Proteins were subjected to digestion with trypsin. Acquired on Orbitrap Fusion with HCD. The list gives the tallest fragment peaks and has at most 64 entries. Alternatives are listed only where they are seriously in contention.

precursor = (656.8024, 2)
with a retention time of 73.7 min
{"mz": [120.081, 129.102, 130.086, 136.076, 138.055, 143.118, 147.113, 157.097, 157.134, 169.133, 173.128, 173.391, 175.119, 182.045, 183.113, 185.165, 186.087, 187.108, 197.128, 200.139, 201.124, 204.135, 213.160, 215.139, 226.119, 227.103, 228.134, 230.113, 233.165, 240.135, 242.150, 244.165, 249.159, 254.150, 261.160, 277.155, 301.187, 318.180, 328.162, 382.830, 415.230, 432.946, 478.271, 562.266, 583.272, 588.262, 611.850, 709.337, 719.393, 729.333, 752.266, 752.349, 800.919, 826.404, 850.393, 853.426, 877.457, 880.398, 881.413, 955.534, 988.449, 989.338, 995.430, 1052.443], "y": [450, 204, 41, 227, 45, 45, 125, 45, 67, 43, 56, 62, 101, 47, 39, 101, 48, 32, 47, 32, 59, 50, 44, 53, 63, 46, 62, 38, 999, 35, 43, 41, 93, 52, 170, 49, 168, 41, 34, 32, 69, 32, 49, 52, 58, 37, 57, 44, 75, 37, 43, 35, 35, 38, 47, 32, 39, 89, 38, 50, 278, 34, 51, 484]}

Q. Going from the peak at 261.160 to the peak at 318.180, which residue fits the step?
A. The gap comes to 57.020. The residue that fits is glycine (G), residue mass 57.021.

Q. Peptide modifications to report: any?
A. Yes. To be listed: oxidation on M8.

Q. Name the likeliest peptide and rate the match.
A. FIGDGNFM(+15.99)NPGK
Probability: 99%
Other candidates: nothing close

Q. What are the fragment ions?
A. 120.081 -> F immonium, 129.102 -> y1-H2O, 130.086 -> y1-NH3, 147.113 -> y1, 187.108 -> y2-NH3, 204.135 -> y2, 233.165 -> a2, 261.160 -> b2, 301.187 -> y3, 318.180 -> b3, 415.230 -> y4, 562.266 -> y5, 583.272 -> y11++, 709.337 -> y6, 880.398 -> y8, 988.449 -> y10-CH4SO, 995.430 -> y9, 1052.443 -> y10

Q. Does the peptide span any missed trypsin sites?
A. None were missed.

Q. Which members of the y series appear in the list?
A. y1, y2, y3, y4, y5, y6, y8, y9, y10 and y11.